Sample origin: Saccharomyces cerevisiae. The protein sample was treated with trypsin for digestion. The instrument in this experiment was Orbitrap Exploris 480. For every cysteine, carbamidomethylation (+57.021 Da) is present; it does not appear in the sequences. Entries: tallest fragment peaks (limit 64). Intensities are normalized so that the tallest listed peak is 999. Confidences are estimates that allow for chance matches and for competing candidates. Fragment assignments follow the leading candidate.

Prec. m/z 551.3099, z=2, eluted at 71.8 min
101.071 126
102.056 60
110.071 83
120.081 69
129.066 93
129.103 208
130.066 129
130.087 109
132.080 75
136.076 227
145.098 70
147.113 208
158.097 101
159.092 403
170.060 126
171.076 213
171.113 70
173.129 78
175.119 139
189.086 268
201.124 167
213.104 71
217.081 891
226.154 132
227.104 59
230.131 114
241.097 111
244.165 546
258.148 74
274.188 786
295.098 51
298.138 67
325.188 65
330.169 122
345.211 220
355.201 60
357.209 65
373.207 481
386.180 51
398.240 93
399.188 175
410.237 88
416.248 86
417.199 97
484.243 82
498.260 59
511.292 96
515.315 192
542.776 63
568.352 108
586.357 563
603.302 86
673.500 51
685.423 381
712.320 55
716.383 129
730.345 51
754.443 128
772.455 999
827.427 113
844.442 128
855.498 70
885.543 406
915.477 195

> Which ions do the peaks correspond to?
- y1, 147.113
- y2, 244.165
- y3, 345.211
- y4, 416.248
- y5, 515.315
- y6, 586.357
- y7, 685.423
- y8, 772.455
- y9, 885.543
- b2, 217.081
- b3, 330.169
- b4, 417.199
- y1-H2O, 129.103
- y1-NH3, 130.087
- y2-H2O, 226.154
- y4-H2O, 398.240
- y6-H2O, 568.352
- y8-H2O, 754.443
- b4-H2O, 399.188
- b5-H2O, 498.260
- a2, 189.086
- int(VA), 171.113
- int(IS-CO), 173.129
- int(IS), 201.124

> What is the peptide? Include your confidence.
TDISVAVATPK
Conf.: 99%

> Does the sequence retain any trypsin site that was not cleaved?
No missed cleavages.

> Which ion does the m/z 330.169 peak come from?
m/z 330.169 represents b3, namely the first 3 residues (TDI), charge 1+.

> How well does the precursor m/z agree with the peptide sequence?
The mass error is -2.3 ppm, as the calculated m/z is 551.3111.